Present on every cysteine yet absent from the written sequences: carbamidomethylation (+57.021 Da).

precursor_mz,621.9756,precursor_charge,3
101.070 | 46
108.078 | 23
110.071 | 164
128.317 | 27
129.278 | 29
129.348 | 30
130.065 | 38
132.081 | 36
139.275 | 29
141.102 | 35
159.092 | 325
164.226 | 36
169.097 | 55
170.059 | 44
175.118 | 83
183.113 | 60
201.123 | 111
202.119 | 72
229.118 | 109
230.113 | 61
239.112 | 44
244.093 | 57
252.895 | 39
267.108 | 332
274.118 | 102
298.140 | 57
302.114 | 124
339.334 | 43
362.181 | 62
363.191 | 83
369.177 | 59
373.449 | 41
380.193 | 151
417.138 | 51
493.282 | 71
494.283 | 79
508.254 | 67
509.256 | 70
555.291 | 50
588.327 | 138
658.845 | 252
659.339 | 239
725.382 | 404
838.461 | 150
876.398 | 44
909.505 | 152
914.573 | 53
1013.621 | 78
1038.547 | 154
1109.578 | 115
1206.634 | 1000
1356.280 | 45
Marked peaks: 101.070 Imm-Q, 110.071 Imm-H, 141.102 PA-CO internal, 159.092 Imm-W, 169.097 PA internal, 175.118 y1, 201.123 a2, 229.118 b2, 244.093 DQ internal, 274.118 DW-CO internal, 298.140 PAE internal, 302.114 DW internal, 363.191 y5^2+, 369.177 PAEA internal, 417.138 DWD internal, 555.291 y9^2+, 588.327 y4, 658.845 y11-H2O^2+, 659.339 y11-NH3^2+, 725.382 y5, 838.461 y6, 909.505 y7, 1038.547 y8, 1109.578 y9, 1206.634 y10
Possible peptides:
1. IDWDQPAEAIHNWIR	0.99
Chemical formula: C85H122N24O24
Calculated monoisotopic mass: 1862.9064 Da
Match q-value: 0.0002

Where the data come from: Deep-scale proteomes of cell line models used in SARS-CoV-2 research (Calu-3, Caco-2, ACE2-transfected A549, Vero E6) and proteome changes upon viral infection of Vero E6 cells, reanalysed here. The sample was digested using trypsin. MS instrument: Orbitrap Fusion Lumos.